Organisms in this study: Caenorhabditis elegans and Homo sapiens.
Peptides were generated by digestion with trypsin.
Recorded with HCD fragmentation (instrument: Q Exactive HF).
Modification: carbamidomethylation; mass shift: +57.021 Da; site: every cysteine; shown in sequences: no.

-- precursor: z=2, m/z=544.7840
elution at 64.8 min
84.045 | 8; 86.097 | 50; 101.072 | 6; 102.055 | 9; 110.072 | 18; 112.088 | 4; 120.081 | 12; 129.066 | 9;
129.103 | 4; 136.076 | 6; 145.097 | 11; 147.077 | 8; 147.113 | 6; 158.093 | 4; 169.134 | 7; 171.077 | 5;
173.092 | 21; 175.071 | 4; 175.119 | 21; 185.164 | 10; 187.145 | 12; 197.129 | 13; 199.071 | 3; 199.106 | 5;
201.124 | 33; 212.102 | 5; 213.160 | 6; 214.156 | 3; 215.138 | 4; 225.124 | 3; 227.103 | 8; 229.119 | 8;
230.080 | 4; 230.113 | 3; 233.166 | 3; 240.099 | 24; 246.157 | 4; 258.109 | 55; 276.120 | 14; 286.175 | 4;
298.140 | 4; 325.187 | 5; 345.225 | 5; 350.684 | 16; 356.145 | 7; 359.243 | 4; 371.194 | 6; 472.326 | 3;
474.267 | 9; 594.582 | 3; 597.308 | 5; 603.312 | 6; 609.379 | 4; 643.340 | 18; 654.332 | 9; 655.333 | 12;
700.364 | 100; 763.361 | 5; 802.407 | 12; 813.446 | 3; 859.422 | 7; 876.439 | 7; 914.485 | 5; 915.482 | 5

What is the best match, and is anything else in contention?
#1 SSTIPEELGR (prob. 99%)

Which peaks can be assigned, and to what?
- E-H2O immonium, 84.05
- L/I immonium, 86.10
- E immonium, 102.06
- R-NH3 immonium, 112.09
- a2, 147.08
- y1-NH3, 158.09
- b2, 175.07
- y1, 175.12
- TI-CO internal, 187.15
- TI-H2O internal, 197.13
- PE-CO internal, 199.11
- TI internal, 215.14
- PE internal, 227.10
- b3-H2O, 258.11
- b3, 276.12
- y3, 345.23
- y6²⁺, 350.68
- PEE internal, 356.15
- b4-H2O, 371.19
- y4, 474.27
- y5, 603.31
- y6, 700.36
- y7, 813.45
Apparently also in the isolation window: TALFGPNPNR/2 at m/z 543.79, with b2 173.09, b3 286.18, y5 597.31, y6 654.33, y8 914.49